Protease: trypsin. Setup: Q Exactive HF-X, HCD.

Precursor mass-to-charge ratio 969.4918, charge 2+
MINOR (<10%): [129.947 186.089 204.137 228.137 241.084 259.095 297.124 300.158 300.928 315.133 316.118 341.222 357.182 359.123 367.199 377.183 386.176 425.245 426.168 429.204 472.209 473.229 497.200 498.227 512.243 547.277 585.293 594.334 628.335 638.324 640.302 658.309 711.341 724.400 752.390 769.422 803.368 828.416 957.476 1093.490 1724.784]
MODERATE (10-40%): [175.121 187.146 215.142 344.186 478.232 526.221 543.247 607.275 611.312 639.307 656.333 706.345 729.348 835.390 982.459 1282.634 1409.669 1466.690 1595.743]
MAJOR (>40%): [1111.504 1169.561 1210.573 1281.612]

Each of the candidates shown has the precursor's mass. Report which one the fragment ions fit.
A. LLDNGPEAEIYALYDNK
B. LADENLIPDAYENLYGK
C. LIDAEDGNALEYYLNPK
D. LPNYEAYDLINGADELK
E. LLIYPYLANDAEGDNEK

The answer is B.

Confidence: 0.99
Annotated peaks: 204.137 y2 | 300.158 b3 | 316.118 int(ADE) | 341.222 int(NLI) | 357.182 int(ENL) | 359.123 int(DEN) | 367.199 y3 | 429.204 b4 | 472.209 int(DENL) | 526.221 b5-NH3 | 543.247 b5 | 585.293 y10^2 | 594.334 y5 | 628.335 a6 | 638.324 b6-H2O | 639.307 b6-NH3 | 656.333 b6 | 706.345 y6-NH3 | 752.390 b7-NH3 | 769.422 b7 | 957.476 y8 | 1169.561 y10 | 1282.634 y11
Looks chimeric with: TLEEGQAVEFEVETSDR (2+), giving 175.121 y1 | 215.142 b2 | 344.186 b3 | 377.183 y3 | 473.229 b4 | 478.232 y4 | 607.275 y5 | 658.309 b6 | 729.348 b7 | 828.416 b8 | 835.390 y7 | 982.459 y8 | 1111.504 y9 | 1210.573 y10 | 1281.612 y11 | 1409.669 y12 | 1466.690 y13 | 1595.743 y14 | 1724.784 y15